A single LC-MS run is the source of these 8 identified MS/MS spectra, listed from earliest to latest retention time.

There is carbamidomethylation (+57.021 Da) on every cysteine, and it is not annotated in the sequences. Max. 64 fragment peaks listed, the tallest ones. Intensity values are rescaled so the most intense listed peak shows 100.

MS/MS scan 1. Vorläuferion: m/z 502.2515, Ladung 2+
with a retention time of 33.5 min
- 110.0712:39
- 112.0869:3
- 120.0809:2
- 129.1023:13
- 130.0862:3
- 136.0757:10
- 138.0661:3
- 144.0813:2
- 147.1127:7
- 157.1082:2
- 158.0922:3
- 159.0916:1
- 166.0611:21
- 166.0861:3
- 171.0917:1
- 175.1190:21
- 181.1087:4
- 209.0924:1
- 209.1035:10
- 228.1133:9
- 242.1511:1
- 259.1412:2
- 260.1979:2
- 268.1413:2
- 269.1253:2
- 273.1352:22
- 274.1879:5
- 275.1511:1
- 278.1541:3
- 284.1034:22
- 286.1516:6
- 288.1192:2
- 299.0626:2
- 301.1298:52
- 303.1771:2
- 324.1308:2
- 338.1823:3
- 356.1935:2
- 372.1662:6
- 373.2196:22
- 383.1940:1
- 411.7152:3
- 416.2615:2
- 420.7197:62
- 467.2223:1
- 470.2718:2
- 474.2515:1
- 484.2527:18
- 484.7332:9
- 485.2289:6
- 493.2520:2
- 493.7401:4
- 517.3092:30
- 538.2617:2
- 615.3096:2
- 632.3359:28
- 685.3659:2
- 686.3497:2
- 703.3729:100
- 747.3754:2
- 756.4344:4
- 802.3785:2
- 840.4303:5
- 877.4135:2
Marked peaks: 175.12 (y1), 303.18 (y2), 416.26 (y3), 517.31 (y4), 632.34 (y5), 703.37 (y6), 840.43 (y7), 420.72 (y7^2+), 301.13 (b2), 372.17 (b3), 157.11 (y1-H2O), 158.09 (y1-NH3), 286.15 (y2-NH3), 615.31 (y5-NH3), 685.37 (y6-H2O), 686.35 (y6-NH3), 411.72 (y7-H2O^2+), 273.14 (a2), 493.74 (precursor-NH3^2+), 181.11 (internal HA-CO), 209.10 (internal HA), 242.15 (internal LQ), 288.12 (internal ADT), 324.13 (internal HAD), 110.07 (H immonium), 112.09 (R-NH3 immonium), 136.08 (Y immonium)
Likeliest peptide: YHADTLQR (confident, 99%)
Modified residues: none
Theoretical neutral mass: 1002.4883 Da
Residues whose order the peaks leave open: none

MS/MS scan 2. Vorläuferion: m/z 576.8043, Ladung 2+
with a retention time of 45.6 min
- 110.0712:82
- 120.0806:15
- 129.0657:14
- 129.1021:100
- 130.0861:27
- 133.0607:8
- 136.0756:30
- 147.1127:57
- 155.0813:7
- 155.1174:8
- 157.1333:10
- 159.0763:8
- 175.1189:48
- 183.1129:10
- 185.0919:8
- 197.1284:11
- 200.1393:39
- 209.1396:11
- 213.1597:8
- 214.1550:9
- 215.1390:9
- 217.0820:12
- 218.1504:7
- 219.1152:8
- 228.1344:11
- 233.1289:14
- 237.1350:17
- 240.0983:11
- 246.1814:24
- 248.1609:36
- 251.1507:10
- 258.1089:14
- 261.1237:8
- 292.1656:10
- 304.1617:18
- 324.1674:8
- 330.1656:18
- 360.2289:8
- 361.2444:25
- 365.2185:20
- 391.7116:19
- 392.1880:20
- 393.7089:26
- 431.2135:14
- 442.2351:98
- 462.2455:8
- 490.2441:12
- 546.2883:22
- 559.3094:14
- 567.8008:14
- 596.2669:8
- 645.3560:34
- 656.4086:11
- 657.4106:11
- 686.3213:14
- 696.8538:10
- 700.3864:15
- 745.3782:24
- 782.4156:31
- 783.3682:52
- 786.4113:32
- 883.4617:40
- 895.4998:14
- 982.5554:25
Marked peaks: 175.12 (y1), 304.16 (y2), 546.29 (y4), 645.36 (y5), 782.42 (y6), 391.71 (y6^2+), 895.50 (y7), 258.11 (b2), 240.10 (b2-H2O), 490.24 (b4-H2O), 567.80 (precursor-H2O^2+), 110.07 (H immonium)
Likeliest peptide: EQLHVLEER (confident, 99%)
Modified residues: none
Theoretical neutral mass: 1151.5935 Da
Residues whose order the peaks leave open: E1-Q2, L6-E7

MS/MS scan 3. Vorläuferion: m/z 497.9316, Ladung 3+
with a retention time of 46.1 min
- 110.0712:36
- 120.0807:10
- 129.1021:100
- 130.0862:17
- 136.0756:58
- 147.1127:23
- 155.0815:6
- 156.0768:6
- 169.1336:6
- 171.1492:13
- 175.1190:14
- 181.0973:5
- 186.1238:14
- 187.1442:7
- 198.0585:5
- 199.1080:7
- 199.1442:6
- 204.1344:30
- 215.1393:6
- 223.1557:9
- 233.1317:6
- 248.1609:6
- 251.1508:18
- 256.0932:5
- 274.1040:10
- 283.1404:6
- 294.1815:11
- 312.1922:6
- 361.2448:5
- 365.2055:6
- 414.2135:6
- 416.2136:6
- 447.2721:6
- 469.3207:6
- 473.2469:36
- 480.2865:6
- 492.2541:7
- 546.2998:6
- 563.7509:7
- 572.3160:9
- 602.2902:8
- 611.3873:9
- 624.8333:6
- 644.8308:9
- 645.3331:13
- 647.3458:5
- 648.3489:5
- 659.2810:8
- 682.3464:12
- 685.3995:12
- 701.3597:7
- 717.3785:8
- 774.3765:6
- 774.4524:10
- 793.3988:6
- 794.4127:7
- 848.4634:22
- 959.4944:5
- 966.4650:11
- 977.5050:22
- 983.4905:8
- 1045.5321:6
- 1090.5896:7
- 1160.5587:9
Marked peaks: 147.11 (y1), 204.13 (y2), 416.21 (y4), 572.32 (y5), 685.40 (y6), 848.46 (y7), 977.51 (y8), 1090.59 (y9), 624.83 (y11^2+), 682.35 (y12^2+), 644.83 (b11^2+), 129.10 (y1-H2O), 130.09 (y1-NH3), 186.12 (y2-H2O), 959.49 (y8-H2O), 283.14 (b3-H2O), 492.25 (precursor-NH3^3+), 256.09 (internal DGT-H2O), 274.10 (internal DGT), 136.08 (Y immonium), 645.33 (b11^2+ isotope)
Likeliest peptide: KDGTLEYLRPDGK (confident, 99%)
Modified residues: none
Theoretical neutral mass: 1490.7729 Da
Residues whose order the peaks leave open: G3-T4, P10-D11
Looks chimeric with: M(ox)IIHPGQVEPSNR, charge 3, m/z 498.59; its peaks: 175.12 (y1), 473.25 (y4), 602.29 (y5), 701.36 (y6), 793.40 (b7), 983.49 (y9)

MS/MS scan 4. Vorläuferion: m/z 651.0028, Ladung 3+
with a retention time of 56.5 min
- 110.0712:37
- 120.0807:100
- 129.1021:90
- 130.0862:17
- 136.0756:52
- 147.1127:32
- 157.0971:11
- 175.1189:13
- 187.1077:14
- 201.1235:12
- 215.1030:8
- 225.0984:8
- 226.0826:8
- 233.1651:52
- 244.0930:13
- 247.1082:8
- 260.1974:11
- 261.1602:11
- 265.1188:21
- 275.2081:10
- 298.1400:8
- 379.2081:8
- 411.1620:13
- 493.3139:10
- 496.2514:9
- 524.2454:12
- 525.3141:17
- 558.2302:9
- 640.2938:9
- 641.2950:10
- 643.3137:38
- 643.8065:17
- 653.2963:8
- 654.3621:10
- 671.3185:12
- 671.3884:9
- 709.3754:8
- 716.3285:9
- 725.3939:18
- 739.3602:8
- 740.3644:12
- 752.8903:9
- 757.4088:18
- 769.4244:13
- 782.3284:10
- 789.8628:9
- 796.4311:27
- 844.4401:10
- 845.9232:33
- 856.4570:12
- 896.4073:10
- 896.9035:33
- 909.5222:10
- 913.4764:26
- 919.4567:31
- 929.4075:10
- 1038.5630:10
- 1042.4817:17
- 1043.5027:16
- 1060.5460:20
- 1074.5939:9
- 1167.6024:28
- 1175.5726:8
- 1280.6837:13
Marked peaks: 147.11 (y1), 260.20 (y2), 525.31 (y4), 654.36 (y5), 725.39 (y6), 796.43 (y7), 909.52 (y8), 1038.56 (y9), 1167.60 (y10), 1280.68 (y11), 709.38 (y12^2+), 752.89 (y13^2+), 845.92 (y15^2+), 919.46 (y16^2+), 261.16 (b2), 671.32 (b6), 1042.48 (b9), 129.10 (y1-H2O), 130.09 (y1-NH3), 233.17 (a2), 225.10 (internal SH), 379.21 (internal HQL), 411.16 (internal GESH), 110.07 (H immonium), 120.08 (F immonium)
Likeliest peptide: IFGESHIEEIAAEHQLK (confident, 99%)
Modified residues: none
Theoretical neutral mass: 1949.9847 Da
Residues whose order the peaks leave open: G3-E4, H14-Q15

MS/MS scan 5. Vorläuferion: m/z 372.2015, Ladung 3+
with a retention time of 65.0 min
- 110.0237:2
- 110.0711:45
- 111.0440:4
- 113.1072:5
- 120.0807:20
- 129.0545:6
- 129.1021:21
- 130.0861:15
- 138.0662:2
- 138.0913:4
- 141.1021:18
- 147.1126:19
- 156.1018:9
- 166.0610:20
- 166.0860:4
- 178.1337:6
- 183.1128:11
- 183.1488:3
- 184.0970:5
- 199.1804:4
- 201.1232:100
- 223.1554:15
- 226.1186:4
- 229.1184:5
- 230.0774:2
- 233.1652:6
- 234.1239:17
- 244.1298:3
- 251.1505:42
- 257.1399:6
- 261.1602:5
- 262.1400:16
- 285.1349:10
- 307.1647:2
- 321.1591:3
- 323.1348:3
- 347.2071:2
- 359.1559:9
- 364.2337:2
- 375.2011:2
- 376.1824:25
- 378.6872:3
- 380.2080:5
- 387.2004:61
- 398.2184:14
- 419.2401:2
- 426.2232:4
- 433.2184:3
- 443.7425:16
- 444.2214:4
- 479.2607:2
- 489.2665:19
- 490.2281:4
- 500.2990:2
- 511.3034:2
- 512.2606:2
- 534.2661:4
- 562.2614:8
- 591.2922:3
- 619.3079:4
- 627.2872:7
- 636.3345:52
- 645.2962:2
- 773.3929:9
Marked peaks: 147.11 (y1), 262.14 (y2), 376.18 (y3), 489.27 (y4), 636.33 (y5), 773.39 (y6), 387.20 (y6^2+), 443.74 (y7^2+), 229.12 (b2), 479.26 (b4), 129.10 (y1-H2O), 130.09 (y1-NH3), 244.13 (y2-H2O), 359.16 (y3-NH3), 619.31 (y5-NH3), 378.69 (y6-NH3^2+), 201.12 (a2), 223.16 (internal LH-CO), 230.08 (internal ND), 233.17 (internal FL-CO), 251.15 (internal LH), 257.14 (internal HF-CO), 261.16 (internal FL), 285.13 (internal HF), 364.23 (internal LLH), 375.20 (internal FLN), 398.22 (internal LHF), 490.23 (internal FLND), 511.30 (internal LLHF), 512.26 (internal HFLN), 110.07 (H immonium), 120.08 (F immonium)
Likeliest peptide: DLLHFLNDK (confident, 99%)
Modified residues: none
Theoretical neutral mass: 1113.5819 Da
Residues whose order the peaks leave open: D1-L2

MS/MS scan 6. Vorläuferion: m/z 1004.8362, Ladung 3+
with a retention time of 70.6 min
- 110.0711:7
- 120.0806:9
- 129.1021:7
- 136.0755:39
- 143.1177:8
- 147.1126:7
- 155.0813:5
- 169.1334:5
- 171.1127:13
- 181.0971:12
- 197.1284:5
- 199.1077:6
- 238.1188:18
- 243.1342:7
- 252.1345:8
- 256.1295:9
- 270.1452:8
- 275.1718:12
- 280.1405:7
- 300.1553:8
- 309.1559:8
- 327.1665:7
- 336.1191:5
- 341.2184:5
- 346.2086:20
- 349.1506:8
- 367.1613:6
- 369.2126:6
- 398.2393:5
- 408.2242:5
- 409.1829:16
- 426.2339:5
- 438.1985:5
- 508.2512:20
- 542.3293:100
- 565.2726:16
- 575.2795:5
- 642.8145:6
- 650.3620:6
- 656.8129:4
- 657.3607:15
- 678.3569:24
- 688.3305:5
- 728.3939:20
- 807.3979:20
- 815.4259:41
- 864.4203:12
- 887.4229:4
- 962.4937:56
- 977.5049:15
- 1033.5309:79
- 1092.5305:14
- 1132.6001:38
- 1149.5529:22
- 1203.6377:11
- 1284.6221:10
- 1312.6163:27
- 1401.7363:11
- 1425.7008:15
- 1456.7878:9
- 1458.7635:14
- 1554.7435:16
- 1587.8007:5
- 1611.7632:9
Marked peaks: 147.11 (y1), 275.17 (y3), 346.21 (y4), 542.33 (y6), 657.36 (y7), 728.39 (y8), 815.43 (y9), 962.49 (y10), 1033.53 (y11), 1132.60 (y12), 1203.64 (y13), 1401.74 (y15), 1458.76 (y16), 1587.80 (y17), 280.14 (b3), 409.18 (b4), 508.25 (b5), 565.27 (b6), 678.36 (b7), 807.40 (b8), 864.42 (b9), 977.50 (b10), 1092.53 (b11), 1149.55 (b12), 575.28 (b12^2+), 1312.62 (b13), 656.81 (b13^2+), 1425.70 (b14), 1554.74 (b15), 1611.76 (b16), 1284.62 (b26^2+), 129.10 (y1-H2O), 650.36 (a7), 143.12 (internal GI-CO), 155.08 (internal GP), 169.13 (internal PV-CO), 171.11 (internal GI), 181.10 (internal PT-H2O), 197.13 (internal PV), 199.11 (internal PT), 238.12 (internal GPT-H2O), 243.13 (internal IE), 252.13 (internal PTA-H2O), 256.13 (internal GPT), 270.15 (internal PTA), 300.16 (internal GIE), 327.17 (internal GPTA), 336.12 (internal DGY), 369.21 (internal PTAV), 110.07 (H immonium), 120.08 (F immonium), 136.08 (Y immonium)
Likeliest peptide: AAHEVGIEGLDGYLEGPTAVAFSADPVAGAK (confident, 99%)
Modified residues: none
Theoretical neutral mass: 3011.4876 Da
Residues whose order the peaks leave open: A1-H3, P17-T18, G29-A30

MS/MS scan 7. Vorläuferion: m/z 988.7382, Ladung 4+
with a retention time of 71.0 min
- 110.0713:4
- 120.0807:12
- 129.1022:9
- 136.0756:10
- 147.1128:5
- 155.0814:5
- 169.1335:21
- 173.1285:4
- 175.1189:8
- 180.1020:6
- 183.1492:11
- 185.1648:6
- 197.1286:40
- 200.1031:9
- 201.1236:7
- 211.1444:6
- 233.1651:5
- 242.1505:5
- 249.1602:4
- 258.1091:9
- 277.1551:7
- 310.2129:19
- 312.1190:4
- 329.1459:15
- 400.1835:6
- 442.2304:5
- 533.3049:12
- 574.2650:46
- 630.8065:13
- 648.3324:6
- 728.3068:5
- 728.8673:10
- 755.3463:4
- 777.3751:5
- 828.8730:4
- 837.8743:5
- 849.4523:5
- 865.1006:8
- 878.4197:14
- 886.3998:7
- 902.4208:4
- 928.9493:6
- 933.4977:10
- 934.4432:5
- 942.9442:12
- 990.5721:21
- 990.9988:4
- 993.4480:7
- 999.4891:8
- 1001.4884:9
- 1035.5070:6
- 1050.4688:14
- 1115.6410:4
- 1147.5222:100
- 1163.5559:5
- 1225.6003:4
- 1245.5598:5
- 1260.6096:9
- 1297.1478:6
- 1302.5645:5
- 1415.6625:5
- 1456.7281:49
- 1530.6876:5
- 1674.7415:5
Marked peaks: 175.12 (y1), 533.30 (y5), 648.33 (y6), 777.38 (y7), 878.42 (y8), 993.45 (y9), 1050.47 (y10), 1147.52 (y11), 574.27 (y11^2+), 1260.61 (y12), 630.81 (y12^2+), 1456.73 (y14), 728.87 (y14^2+), 201.12 (b2), 755.35 (b7), 902.42 (b8), 1001.49 (b9), 1245.56 (b11), 1415.66 (b13), 1530.69 (b14), 1674.74 (b16), 837.87 (b16^2+), 886.40 (b17^2+), 942.94 (b18^2+), 999.49 (b19^2+), 1163.56 (b22^2+), 828.87 (b16-H2O^2+), 173.13 (a2), 155.08 (internal GP), 169.13 (internal VP-CO), 183.15 (internal PI-CO), 197.13 (internal VP), 200.10 (internal AQ), 211.14 (internal PI), 258.11 (internal QE), 310.21 (internal PVL), 329.15 (internal AQE), 400.18 (internal AQEA), 442.23 (internal IAQE), 110.07 (H immonium), 120.08 (F immonium)
Likeliest peptide: ISGCTVHFVDEGLDSGPIIAQEAVPVLPGDTEDSLSAR (confident, 99%)
Modified residues: only the fixed ones
Theoretical neutral mass: 3950.9208 Da
Residues whose order the peaks leave open: I1-S2, G3-H7, D10-E11, G12-L13, S15-G16, A20-E22, A23-V24, P25-V26, S34-A37

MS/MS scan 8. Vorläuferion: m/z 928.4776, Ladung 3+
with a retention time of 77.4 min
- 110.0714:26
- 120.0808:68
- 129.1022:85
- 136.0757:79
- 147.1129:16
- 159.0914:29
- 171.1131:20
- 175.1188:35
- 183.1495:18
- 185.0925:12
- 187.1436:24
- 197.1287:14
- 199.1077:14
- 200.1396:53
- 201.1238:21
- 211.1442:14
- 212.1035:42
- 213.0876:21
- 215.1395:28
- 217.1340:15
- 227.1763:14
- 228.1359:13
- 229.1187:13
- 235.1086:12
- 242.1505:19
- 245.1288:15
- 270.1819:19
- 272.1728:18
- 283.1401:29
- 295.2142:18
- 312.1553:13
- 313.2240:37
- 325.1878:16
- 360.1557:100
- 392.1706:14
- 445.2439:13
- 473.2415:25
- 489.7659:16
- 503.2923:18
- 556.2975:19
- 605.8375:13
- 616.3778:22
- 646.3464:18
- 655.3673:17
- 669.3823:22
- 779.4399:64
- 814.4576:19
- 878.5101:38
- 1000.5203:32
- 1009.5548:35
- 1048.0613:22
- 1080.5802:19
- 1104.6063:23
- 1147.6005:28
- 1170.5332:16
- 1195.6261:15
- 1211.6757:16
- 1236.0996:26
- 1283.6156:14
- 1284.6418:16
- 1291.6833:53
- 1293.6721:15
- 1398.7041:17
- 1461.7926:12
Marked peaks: 175.12 (y1), 272.17 (y2), 814.46 (y7), 1000.52 (y9), 1147.60 (y10), 1284.64 (y11), 1398.70 (y12), 1236.10 (y22^2+), 200.14 (b2), 313.22 (b3), 669.38 (y6-NH3), 1283.62 (y23-H2O^2+), 295.21 (b3-H2O), 197.13 (b4-NH3^2+), 312.16 (internal PDV), 110.07 (H immonium), 120.08 (F immonium)
Likeliest peptide: AKLPDVEAMMSLVNHFADQGLMLPR (probable, 90%)
Modified residues: none
Theoretical neutral mass: 2782.3968 Da
Residues whose order the peaks leave open: A1-K2, P4-V13, A17-D18, Q19-L23

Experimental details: Proteolytic enzyme: trypsin. Acquisition: HCD on Orbitrap Exploris 480.